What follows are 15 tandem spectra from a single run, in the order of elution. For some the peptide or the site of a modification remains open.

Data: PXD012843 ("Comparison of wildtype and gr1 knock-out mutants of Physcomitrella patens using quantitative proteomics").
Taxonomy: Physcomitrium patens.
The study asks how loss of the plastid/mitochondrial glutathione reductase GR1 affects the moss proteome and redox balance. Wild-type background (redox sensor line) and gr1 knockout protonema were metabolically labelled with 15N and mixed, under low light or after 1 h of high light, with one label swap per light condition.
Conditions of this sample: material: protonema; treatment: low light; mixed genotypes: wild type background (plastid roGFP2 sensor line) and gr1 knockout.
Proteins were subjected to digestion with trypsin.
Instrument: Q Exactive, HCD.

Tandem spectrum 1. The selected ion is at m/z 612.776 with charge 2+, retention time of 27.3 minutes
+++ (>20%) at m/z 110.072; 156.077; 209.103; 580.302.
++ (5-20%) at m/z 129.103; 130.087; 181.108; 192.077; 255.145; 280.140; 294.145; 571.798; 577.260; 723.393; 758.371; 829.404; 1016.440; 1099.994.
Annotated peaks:
156.08 y(1) +H
255.15 y(2) +V
1016.44 y(9)
577.26 y(10)^2 +H
209.10 b(2) +AH
280.14 b(3) +A
181.11 a(2)
110.07 imm(H)
Best hit: AHATNNEMTVH
Chance of being right: 99%
Competing matches: none found

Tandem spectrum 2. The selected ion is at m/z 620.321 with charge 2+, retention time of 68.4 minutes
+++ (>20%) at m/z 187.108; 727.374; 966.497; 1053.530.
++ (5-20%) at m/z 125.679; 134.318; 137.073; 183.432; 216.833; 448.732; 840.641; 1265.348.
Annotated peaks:
187.11 y(2) +PA
727.37 b(7)
966.50 b(10) +PAA
1053.53 b(11) +S
Best hit: ASLRPSDPAASPA
Chance of being right: 90%
Competing matches: none found

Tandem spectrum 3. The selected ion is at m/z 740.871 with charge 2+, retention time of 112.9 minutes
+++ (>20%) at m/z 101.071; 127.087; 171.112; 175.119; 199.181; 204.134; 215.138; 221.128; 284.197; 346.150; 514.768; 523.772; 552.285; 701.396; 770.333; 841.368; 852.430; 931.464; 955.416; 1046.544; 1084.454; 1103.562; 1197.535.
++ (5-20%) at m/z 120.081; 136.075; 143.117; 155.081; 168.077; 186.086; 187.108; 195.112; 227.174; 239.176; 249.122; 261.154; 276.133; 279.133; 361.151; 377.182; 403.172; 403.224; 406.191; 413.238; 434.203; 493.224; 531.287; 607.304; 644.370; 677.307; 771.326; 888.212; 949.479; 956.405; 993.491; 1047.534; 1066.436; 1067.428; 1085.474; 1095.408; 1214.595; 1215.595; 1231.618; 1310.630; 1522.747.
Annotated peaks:
204.13 y(2) +GK
406.19 y(4) +SD
493.22 y(5) +S
770.33 y(8) +GGY
841.37 y(9) +A
955.42 y(10) +N
1084.45 y(11) +E
1197.54 y(12) +I
1310.63 y(13) +L
171.11 b(2) +GL
284.20 b(3) +L
187.11 y(2)-NH3
1066.44 y(11)-H2O
1067.43 y(11)-NH3
143.12 a(2)
186.09 internal-AGG
136.08 imm(Y)
Best hit: GLLIENAGGYSSDGK
Chance of being right: 99%
Competing matches: none found

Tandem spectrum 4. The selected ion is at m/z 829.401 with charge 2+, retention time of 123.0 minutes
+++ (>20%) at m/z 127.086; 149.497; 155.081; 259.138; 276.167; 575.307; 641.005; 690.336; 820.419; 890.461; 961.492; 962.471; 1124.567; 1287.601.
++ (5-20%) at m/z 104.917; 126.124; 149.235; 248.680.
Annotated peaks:
276.17 y(2) +TR
575.31 y(5) +LGE
690.34 y(6) +D
890.46 y(8) +TV
961.49 y(9) +A
1124.57 y(10) +Y
1287.60 y(11) +Y
155.08 b(2) +GP
259.14 y(2)-NH3
127.09 a(2)
Best hit: GPSQYYATVDLGETR isolated at M+1
Chance of being right: 99%
Competing matches: none found

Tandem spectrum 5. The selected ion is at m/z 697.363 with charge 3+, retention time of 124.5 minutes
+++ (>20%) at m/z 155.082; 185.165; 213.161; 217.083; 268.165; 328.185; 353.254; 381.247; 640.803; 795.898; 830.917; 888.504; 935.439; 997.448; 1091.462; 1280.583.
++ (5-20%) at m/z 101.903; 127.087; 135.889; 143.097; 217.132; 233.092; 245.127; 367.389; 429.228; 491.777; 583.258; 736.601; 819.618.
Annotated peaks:
997.45 y(8)
1280.58 y(11) +PSV
640.80 y(11)^2
830.92 y(15)^2
213.16 b(2) +VI
328.19 b(3) +D
429.23 b(4) +T
583.26 y(10)-H2O^2
888.50 b(9)-H2O
185.17 a(2)
127.09 internal-PG-CO
155.08 internal-PG
217.08 internal-DT
268.17 internal-PGL
381.25 internal-PGLL
Best hit: VIDTPGLLPSVADQQHNER isolated at M+1
Chance of being right: 90%
Competing matches: none found

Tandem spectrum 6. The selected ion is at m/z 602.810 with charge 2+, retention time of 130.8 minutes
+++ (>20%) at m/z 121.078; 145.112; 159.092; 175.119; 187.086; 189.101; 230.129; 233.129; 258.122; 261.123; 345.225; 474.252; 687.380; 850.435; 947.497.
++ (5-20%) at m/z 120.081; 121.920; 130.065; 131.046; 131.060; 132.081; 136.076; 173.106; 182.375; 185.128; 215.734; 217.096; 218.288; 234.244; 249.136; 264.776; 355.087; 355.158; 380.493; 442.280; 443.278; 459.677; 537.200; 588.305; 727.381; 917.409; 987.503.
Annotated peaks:
175.12 y(1) +R
345.23 y(3) +GL
588.31 y(5) +QN[+0.9840]
687.38 y(6) +V
850.44 y(7) +Y
947.50 y(8) +P
474.25 y(8)^2
258.12 b(2) +AW
917.41 b(8)
230.13 a(2)
233.13 internal-PY-CO
261.12 internal-PY
136.08 imm(Y)
159.09 imm(W)
Best hit: AWPYVQN[+0.9840]GLR
Chance of being right: 95%
Competing matches: none found

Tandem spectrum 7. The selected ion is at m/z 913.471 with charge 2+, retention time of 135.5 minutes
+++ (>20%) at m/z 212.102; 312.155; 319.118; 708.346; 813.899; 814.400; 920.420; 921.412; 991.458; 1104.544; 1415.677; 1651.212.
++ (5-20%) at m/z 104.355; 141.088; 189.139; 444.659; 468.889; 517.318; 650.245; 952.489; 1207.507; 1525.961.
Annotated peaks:
920.42 y(8)
991.46 y(9) +A
1104.54 y(10) +L
1415.68 y(13) +PDV
708.35 y(13)^2
813.90 y(15)^2 +PN
312.16 internal-PDV
814.40 y(15)^2+i
Best hit: VVPNPDVLAGESIQC[+57.0215]AR isolated at M+1
Chance of being right: 90%
Competing matches: none found

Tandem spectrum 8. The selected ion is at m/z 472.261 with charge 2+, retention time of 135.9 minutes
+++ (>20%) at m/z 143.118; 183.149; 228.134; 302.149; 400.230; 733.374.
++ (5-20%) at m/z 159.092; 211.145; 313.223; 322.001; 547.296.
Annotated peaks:
400.23 y(4)
547.30 y(5) +F
733.37 y(6) +W
211.15 b(2) +PL
183.15 a(2)
302.15 internal-FPG
159.09 imm(W)
Best hit: PLWFPGAR
Chance of being right: 90%
Competing matches: none found

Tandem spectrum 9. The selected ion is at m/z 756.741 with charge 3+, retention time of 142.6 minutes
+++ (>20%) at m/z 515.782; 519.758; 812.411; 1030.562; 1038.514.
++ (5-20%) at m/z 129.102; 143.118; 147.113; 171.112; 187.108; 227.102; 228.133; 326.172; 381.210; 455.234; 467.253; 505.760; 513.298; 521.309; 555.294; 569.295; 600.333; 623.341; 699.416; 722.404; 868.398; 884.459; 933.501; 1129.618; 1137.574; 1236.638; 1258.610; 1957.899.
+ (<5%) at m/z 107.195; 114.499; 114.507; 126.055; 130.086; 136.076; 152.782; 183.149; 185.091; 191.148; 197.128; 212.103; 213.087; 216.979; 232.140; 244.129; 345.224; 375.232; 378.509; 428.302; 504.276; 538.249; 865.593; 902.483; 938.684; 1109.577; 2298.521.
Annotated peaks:
1038.51 y(9)
519.76 y(9)^2
1137.57 y(10) +V
569.30 y(10)^2
1236.64 y(11) +V
513.30 b(6)
212.10 b(3)-H2O
Best hit: AASVIAASAC[+57.0215]KVVSIDGESFKR isolated at M+2
Chance of being right: 60%
Competing matches: none found

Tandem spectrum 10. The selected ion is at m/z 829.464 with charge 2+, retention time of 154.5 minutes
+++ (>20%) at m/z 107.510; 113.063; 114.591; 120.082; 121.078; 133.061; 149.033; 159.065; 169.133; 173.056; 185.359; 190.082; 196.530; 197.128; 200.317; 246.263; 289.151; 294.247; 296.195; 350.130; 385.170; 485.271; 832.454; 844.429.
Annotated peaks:
133.06 y(1) +N
190.08 y(2) +G
289.15 y(3) +V
485.27 y(5) +PV
832.45 b(8)
173.06 y(2)-NH3
296.20 internal-PVV
Best hit: YKGEIAAVVLEPVVGN
Chance of being right: 90%
Competing matches: none found

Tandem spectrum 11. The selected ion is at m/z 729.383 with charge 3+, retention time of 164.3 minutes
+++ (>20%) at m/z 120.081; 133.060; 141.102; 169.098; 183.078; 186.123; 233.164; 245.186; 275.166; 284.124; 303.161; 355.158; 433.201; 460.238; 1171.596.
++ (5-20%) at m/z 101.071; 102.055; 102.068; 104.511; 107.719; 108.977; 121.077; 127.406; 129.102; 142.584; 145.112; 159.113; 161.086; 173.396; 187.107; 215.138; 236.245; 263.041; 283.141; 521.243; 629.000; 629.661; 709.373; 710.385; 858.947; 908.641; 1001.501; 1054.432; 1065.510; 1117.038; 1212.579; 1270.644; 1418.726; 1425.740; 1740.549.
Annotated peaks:
460.24 y(4)
1001.50 y(9)
1171.60 y(11) +GL
709.37 y(13)^2 +FV
858.95 y(16)^2 +DAL
629.00 y(18)^3 +PA
187.11 b(2) +VS
129.10 y(1)-H2O
169.10 b(2)-H2O
283.14 b(3)-H2O
284.12 b(3)-NH3
159.11 a(2)
355.16 internal-PADA
102.06 imm(E)
120.08 imm(F)
Best hit: VSNPADALFVGLGTHFVPSEK isolated at M+1
Chance of being right: 90%
Competing matches: none found

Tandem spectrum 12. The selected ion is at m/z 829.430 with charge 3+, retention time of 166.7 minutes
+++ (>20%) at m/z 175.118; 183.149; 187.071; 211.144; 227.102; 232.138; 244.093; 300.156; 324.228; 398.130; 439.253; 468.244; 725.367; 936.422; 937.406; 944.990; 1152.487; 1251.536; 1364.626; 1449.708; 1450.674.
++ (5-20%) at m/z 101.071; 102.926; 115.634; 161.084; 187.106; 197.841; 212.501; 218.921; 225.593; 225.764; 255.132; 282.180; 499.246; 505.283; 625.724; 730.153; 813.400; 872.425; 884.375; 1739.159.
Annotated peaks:
175.12 y(1) +R
232.14 y(2) +G
936.42 y(9)
1152.49 y(11) +SE
1364.63 y(13) +LV
187.07 b(2) +DA
300.16 b(3) +I
872.43 y(9)-CH4SO
282.18 internal-API
324.23 internal-PIL
Best hit: DAILSVGSPAPILVSEGANTM[+15.9949]DVGR isolated at M+1
Chance of being right: 90%
Competing matches: none found

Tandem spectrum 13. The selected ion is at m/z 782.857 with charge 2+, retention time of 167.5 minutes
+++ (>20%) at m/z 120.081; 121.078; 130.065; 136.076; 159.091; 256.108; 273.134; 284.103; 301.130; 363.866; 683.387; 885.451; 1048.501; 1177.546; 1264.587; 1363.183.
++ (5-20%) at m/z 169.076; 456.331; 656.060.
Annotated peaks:
683.39 y(5)
885.45 y(7) +SD
1048.50 y(8) +Y
1177.55 y(9) +E
1264.59 y(10) +S
301.13 b(2) +NW
284.10 b(2)-NH3
273.13 a(2)
120.08 imm(F)
136.08 imm(Y)
159.09 imm(W)
Best hit: NWSEYSDFLTFR
Chance of being right: 90%
Competing matches: none found

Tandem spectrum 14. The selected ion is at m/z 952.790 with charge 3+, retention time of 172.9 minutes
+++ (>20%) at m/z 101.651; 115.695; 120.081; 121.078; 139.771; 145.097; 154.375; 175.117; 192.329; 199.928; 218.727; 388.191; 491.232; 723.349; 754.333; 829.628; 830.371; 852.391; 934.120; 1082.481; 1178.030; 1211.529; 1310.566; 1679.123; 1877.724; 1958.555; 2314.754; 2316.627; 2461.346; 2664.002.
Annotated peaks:
175.12 y(1) +R
723.35 y(6)
852.39 y(7) +E
491.23 y(8)^2 +E
1082.48 y(9) +T
1211.53 y(10) +E
1310.57 y(11) +V
1178.03 y(20)^2
830.37 b(8)
145.10 a(2)
120.08 imm(F)
Best hit: TATNIDVDEVKMEVVETEEGFGWTR isolated at M+1
Chance of being right: 90%
Competing matches: none found

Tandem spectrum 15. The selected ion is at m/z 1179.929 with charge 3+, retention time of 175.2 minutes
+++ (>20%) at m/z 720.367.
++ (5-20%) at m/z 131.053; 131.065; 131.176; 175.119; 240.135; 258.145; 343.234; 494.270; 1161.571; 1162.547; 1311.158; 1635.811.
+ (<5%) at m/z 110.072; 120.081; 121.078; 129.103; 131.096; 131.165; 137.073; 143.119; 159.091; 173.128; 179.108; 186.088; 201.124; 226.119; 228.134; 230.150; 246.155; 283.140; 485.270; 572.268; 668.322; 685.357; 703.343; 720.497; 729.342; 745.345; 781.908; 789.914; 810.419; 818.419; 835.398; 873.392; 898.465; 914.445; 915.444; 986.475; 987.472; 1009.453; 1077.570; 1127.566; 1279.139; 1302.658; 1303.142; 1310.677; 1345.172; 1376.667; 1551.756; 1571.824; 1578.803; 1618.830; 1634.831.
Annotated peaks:
175.12 y(1) +R
246.16 y(2) +A
898.47 y(8)
1618.83 y(16)
1161.57 y(21)^2
1302.66 y(24)^2 +PGQ
201.12 b(2) +IS
258.15 b(3) +G
485.27 b(5) +IN
685.36 b(7) +AE
240.14 b(3)-H2O
668.32 b(7)-NH3
914.45 b(9)-NH3
173.13 a(2)
230.15 a(3)
110.07 imm(H)
120.08 imm(F)
159.09 imm(W)
915.44 b(9)-NH3+i
Best hit: ISGINAEVM[+15.9949]PGQWEFQIGPAGPLEVGDHVMIAR isolated at M+3
Chance of being right: 85%
Competing matches: none found